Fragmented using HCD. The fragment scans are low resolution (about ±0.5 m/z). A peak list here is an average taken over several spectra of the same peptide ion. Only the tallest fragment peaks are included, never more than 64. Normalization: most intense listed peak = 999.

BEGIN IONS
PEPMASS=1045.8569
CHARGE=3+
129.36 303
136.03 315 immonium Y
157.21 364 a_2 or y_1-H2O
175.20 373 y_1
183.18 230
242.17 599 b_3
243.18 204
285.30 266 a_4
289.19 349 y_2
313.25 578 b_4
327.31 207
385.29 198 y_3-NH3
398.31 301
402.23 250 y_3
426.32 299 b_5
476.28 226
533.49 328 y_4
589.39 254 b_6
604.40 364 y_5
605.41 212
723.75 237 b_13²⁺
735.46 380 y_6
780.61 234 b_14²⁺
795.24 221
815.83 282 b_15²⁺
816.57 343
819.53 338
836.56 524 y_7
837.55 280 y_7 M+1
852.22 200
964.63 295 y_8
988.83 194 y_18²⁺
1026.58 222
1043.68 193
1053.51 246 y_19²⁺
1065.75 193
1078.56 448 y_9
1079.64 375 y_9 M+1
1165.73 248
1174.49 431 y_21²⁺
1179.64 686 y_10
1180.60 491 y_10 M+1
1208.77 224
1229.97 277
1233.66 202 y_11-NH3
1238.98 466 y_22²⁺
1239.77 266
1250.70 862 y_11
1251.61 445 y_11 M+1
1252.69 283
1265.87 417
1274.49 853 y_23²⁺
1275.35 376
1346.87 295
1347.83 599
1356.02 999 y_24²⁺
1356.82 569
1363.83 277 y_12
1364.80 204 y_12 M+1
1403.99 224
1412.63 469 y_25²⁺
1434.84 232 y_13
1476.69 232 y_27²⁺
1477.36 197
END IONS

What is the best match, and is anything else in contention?
ALGALYAELEEERNAAAIATNQTMAMINR
ID confidence: confident
Close rivals: none